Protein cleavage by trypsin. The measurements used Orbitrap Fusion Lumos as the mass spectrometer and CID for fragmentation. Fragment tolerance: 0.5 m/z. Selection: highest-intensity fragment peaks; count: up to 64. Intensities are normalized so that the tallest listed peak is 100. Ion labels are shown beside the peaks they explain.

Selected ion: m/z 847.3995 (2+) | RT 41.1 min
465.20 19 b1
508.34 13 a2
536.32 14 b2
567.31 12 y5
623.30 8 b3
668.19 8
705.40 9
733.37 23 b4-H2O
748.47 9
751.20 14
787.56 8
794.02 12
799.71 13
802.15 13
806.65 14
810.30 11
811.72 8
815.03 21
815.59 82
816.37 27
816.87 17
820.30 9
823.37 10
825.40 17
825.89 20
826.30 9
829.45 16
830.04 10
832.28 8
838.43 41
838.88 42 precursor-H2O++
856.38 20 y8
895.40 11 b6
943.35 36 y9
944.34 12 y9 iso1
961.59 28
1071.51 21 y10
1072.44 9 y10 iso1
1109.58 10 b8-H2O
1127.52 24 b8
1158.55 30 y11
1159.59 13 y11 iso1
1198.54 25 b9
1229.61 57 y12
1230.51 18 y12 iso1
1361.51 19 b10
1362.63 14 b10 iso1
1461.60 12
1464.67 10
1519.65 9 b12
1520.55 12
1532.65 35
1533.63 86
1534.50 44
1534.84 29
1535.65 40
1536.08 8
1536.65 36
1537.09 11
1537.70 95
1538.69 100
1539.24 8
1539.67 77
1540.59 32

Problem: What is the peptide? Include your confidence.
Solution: [TMTpro]-C[Carbamidomethyl]ASQSGMTAYGTR
Match confidence: 99%

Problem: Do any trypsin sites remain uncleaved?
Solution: It has none.

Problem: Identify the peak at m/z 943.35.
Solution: The peak at m/z 943.35 is y9: the last 9 residues (SGMTAYGTR), charge 1+.

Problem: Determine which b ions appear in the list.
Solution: b1, b2, b3, b6, b8, b9, b10 and b12.